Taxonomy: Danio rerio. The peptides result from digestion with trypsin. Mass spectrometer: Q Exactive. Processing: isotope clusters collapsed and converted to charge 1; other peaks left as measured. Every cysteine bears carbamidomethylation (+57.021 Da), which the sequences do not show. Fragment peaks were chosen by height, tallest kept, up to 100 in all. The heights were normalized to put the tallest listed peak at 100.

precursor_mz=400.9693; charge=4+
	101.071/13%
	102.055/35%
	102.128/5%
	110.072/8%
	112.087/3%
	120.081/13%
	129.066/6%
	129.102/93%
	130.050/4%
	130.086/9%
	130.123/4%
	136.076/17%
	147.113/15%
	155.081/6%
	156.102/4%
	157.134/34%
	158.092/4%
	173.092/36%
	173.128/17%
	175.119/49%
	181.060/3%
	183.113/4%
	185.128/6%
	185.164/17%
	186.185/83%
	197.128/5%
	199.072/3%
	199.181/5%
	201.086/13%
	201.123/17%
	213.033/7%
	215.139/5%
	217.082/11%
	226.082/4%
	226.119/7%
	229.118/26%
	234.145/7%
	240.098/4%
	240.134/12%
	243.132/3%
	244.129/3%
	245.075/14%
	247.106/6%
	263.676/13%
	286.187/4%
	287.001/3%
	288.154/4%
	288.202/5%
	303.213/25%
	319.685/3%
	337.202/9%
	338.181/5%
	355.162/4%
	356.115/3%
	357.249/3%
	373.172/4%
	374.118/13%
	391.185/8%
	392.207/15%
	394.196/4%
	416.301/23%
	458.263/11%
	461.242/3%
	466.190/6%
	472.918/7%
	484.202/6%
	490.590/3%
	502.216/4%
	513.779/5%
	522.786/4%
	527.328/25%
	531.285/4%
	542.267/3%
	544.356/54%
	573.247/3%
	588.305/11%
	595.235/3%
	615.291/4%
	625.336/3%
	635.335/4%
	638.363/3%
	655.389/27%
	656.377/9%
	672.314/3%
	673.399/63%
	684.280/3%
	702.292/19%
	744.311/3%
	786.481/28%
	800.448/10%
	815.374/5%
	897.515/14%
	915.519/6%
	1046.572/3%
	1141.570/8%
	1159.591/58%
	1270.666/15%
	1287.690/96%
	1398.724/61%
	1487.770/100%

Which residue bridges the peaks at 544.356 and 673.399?
The gap is 129.043, which matches glutamate (E), residue mass 129.043.

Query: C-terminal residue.
The residue is arginine (R).

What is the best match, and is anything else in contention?
LAEKDEEIEQIKR (prob. 99%)

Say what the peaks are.
y1 175.119 | y2 303.213 | y3 416.301 | y4 544.356 | y5 673.399 | y5++ 337.202 | y6 786.481 | y7 915.519 | y7++ 458.263 | y8++ 522.786 | y9 1159.591 | y10 1287.690 | y11+++ 472.918 | y12 1487.770 | b2 185.128 | b7 815.374 | y1-NH3 158.092 | y2-NH3 286.187 | y4-NH3 527.328 | y5-H2O 655.389 | y5-NH3 656.377 | y7-H2O 897.515 | y8-H2O++ 513.779 | y10-NH3 1270.666 | y11-H2O 1398.724 | a2 157.134 | internal AE-CO 173.092 | internal AE 201.086 | internal EI-CO 215.139 | internal DE-CO 217.082 | internal EI 243.132 | internal KD 244.129 | internal DE 245.075 | internal EKD-H2O 355.162 | internal EKD 373.172 | internal DEE 374.118 | internal EKDE 502.216 | imm. Q 101.071 | imm. E 102.055 | imm. R-NH3 112.087

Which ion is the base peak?
The identity of the m/z 1487.770 peak is y12: the last 12 residues (AEKDEEIEQIKR), charge 1+.